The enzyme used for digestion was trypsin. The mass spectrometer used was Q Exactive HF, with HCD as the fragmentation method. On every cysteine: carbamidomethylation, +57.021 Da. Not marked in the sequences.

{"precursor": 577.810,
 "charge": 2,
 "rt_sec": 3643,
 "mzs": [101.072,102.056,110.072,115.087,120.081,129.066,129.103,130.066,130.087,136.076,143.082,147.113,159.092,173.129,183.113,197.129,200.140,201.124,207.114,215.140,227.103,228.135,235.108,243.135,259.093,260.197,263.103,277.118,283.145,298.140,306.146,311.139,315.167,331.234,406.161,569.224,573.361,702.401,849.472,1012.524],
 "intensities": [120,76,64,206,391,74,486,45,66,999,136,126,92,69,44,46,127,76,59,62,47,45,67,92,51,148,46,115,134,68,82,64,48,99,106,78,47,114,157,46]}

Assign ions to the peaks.
y2 260.197 | y3 331.234 | y5 573.361 | y6 702.401 | y7 849.472 | b2 143.082 | b3 306.146 | a2 115.087 | int AK 200.140 | int AY-CO 207.114 | int EL-CO 215.140 | int AY 235.108 | int EL 243.135 | int EE 259.093 | int FE 277.118 | int YF-CO 283.145 | int YF 311.139 | int FEE 406.161 | int YFEE 569.224 | imm E 102.056 | imm F 120.081 | imm Y 136.076

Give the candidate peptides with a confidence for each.
AAYFEELAKL
Assignment confidence: high

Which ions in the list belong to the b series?
b2 and b3.

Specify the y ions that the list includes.
y2, y3, y5, y6 and y7.